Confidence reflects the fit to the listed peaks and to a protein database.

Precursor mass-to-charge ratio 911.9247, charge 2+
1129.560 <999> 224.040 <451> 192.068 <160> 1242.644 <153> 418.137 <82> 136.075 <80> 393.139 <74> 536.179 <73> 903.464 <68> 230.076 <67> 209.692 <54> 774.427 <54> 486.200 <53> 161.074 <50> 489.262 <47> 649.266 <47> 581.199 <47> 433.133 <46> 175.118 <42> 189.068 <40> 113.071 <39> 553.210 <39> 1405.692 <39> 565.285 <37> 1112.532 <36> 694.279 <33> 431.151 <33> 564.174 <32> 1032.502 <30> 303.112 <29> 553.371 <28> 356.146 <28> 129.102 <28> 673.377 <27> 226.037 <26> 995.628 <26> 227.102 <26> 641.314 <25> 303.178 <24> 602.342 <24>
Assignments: 136.075 (imm(Y)), 161.074 (a2+), 175.118 (y1+), 189.068 (b2+), 227.102 (PE internal), 230.076 (ND internal), 303.112 (b3+), 303.178 (y2+), 356.146 (PEE internal), 393.139 (NDY internal), 418.137 (b4+), 489.262 (y3+), 553.210 (a5+), 564.174 (b5-NH3+), 565.285 (y9++), 581.199 (b5+), 602.342 (y4+), 641.314 (PEETAL internal), 673.377 (y5+), 694.279 (b6+), 774.427 (y6+), 903.464 (y7+), 1032.502 (y8+), 1112.532 (y9-NH3+), 1129.560 (y9+), 1242.644 (y10+), 1405.692 (y11+)
Putative IDs:
  GMNDYLPEETALWQR - firm, 99%
Mods: none; Precursor error: -0.4 ppm; Precursor neutral mass: 1821.835 Da; Order not fixed by the main ion series: G1-M2

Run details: The digest was prepared with trypsin. Spectra were acquired on Q Exactive HF.